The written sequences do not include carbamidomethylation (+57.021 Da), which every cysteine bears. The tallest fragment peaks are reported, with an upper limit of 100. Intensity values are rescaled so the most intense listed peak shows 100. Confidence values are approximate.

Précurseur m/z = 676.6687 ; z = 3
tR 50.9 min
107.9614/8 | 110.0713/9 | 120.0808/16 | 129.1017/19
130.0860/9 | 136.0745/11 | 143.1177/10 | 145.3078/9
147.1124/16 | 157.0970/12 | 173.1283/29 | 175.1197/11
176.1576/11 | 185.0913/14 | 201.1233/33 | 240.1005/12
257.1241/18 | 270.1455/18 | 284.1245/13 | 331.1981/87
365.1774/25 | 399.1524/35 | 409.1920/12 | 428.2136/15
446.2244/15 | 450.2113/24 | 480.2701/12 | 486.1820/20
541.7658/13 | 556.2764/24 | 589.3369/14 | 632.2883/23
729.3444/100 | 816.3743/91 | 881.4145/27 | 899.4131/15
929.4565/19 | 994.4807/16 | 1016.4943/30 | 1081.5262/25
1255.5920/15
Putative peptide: LGEQQQQSLSISPADDPSK (0.99)
Chemical formula: C84H138N24O34
Calculated mass: 2026.9807 Da
Precursor mass error: +1.7 ppm
Protein: Vacuolar transporter chaperone complex subunit 2 (vtc2, A0A125YS36)
Protein's organism: Toxoplasma gondii
Neutral mass: 2026.984 Da
Order not shown by the fragments: L1-Q4, Q6-S8, A14-D15, P17-S18
What each peak is: 129.1017 is y1-H2O | 130.0860 is y1-NH3 | 143.1177 is a2 | 147.1124 is y1 | 157.0970 is y3-H2O++ | 173.1283 is int. SL-CO | 185.0913 is int. SP | 201.1233 is int. SL | 257.1241 is int. QQ | 284.1245 is int. PAD | 331.1981 is y3 | 365.1774 is y7++ | 399.1524 is int. PADD | 428.2136 is b4 | 446.2244 is y4 | 556.2764 is b5 | 632.2883 is y6 | 729.3444 is y7 | 816.3743 is y8 | 881.4145 is b8-H2O | 899.4131 is b8 | 929.4565 is y9 | 1016.4943 is y10 | 1081.5262 is b10-H2O

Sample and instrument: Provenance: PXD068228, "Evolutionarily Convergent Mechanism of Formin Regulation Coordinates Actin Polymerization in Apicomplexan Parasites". Sampled organism(s): Toxoplasma gondii ME49. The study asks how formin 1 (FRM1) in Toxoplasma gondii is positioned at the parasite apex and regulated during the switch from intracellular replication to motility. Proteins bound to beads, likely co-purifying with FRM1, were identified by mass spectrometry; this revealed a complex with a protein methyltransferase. Recorded for this sample: strain: ME49; extract: in-gel tryptic digest. The peptides result from digestion with trypsin. The measurements were made on Orbitrap Eclipse.